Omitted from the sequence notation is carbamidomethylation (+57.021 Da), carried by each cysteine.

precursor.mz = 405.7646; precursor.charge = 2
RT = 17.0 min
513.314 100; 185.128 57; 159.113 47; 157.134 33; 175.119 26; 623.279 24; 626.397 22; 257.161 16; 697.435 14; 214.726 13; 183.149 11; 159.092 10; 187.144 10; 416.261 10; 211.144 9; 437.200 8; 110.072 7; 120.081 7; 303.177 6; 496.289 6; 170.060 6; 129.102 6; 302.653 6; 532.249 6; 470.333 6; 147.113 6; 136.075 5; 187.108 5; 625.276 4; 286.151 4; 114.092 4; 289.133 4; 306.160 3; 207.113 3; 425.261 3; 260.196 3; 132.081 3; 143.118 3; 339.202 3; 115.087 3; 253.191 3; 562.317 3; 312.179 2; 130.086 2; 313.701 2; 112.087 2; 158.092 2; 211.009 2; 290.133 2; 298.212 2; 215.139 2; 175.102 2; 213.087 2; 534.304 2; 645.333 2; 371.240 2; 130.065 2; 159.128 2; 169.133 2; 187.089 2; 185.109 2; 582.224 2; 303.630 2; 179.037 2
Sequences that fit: {"LALPIQR": "99%"}
PTMs: none
Precursor error: +2.9 ppm
Share of listed intensity explained: 57%
Species: Brachypodium distachyon
Precursor neutral mass: 809.515 Da
Residues whose order the peaks leave open: none
Fragment assignments:
513.314 100 "y4+"; 185.128 57 "b2+"; 159.113 47 "unknown"; 157.134 33 "a2+"; 175.119 26 "y1+"; 623.279 24 "unknown"; 626.397 22 "y5+"; 257.161 16 "y4++"; 697.435 14 "y6+"; 214.726 13 "unknown"; 183.149 11 "internal-LP-CO"; 159.092 10 "unknown"; 187.144 10 "unknown"; 416.261 10 "y3+"; 211.144 9 "internal-LP"; 437.200 8 "unknown"; 110.072 7 "unknown"; 120.081 7 "unknown"; 303.177 6 "y2+"; 496.289 6 "y4-NH3+"; 170.060 6 "unknown"; 129.102 6 "unknown"; 302.653 6 "unknown"; 532.249 6 "unknown"; 470.333 6 "unknown"; 147.113 6 "unknown"; 136.075 5 "unknown"; 187.108 5 "unknown"; 625.276 4 "unknown"; 286.151 4 "y2-NH3+"; 114.092 4 "unknown"; 289.133 4 "unknown"; 306.160 3 "unknown"; 207.113 3 "unknown"; 425.261 3 "unknown"; 260.196 3 "unknown"; 132.081 3 "unknown"; 143.118 3 "unknown"; 339.202 3 "internal-PIQ"; 115.087 3 "unknown"; 253.191 3 "unknown"; 562.317 3 "unknown"; 312.179 2 "unknown"; 130.086 2 "unknown"; 313.701 2 "y5++"; 112.087 2 "R-NH3 immonium"; 158.092 2 "y1-NH3+"; 211.009 2 "unknown"; 290.133 2 "unknown"; 298.212 2 "b3+"; 215.139 2 "unknown"; 175.102 2 "unknown"; 213.087 2 "unknown"; 534.304 2 "unknown"; 645.333 2 "unknown"; 371.240 2 "unknown"; 130.065 2 "unknown"; 159.128 2 "unknown"; 169.133 2 "unknown"; 187.089 2 "unknown"; 185.109 2 "unknown"; 582.224 2 "unknown"; 303.630 2 "unknown"; 179.037 2 "unknown"

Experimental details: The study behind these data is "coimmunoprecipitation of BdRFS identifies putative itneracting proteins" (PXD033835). This one is from Brachypodium distachyon. Sample details: material: leaf; health: healthy; extract: co-immunoprecipitation eluate, in-gel trypsin digest. Proteolysis was carried out with trypsin. Instrument used: Q Exactive HF. Fragmentation used: HCD.